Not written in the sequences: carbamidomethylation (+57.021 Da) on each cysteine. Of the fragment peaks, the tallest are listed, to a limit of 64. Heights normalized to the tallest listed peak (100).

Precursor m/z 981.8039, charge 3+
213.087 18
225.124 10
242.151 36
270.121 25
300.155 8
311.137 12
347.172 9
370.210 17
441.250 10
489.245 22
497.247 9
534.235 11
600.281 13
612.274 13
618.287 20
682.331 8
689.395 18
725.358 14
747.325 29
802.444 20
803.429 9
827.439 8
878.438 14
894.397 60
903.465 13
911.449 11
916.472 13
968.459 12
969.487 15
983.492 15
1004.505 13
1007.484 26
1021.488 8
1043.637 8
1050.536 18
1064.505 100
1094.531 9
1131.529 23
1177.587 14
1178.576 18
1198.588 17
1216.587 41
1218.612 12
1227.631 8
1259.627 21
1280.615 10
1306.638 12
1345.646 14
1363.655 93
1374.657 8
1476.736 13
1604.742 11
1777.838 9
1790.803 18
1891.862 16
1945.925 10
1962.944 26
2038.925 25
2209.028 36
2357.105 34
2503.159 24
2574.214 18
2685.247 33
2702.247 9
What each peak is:
- y2, 270.121
- y4, 497.247
- y5, 612.274
- y6, 725.358
- y7, 911.449
- y8, 968.459
- y9, 1131.529
- y10, 1259.627
- y11, 1374.657
- y13, 1604.742
- y15, 1790.803
- y16, 1891.862
- y17, 2038.925
- y19, 2209.028
- y21, 2503.159
- y22, 2574.214
- y23, 2702.247
- b2, 242.151
- b3, 370.210
- b4, 441.250
- y7-NH3, 894.397
- y23-NH3, 2685.247
- b2-NH3, 225.124
- int(QAF), 347.172
Call: IQQAFFGLFTGETEDKYGWLDQVNH (confident)
PTMs: none; Formula: C136H191N33O41; Mass error: +0.8 ppm; Intensity explained: 38%; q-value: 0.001; Source protein: Branched-chain-amino-acid aminotransferase (ilvE, A0A7H8UEN9); Taxon: Enterobacter cloacae

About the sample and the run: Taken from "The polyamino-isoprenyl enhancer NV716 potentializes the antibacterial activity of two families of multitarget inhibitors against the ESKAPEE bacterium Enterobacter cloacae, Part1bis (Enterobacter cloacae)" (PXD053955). The biological material was derived from Enterobacter cloacae. Sample details: strain: ATCC 23355; material: cell lysate; extract: streptavidin enrichment of click-labelled proteins. Digestion of the proteins employed trypsin. Instrument: Q Exactive Plus. Fragment peaks have been charge-reduced to 1+ wherever their charge could be determined.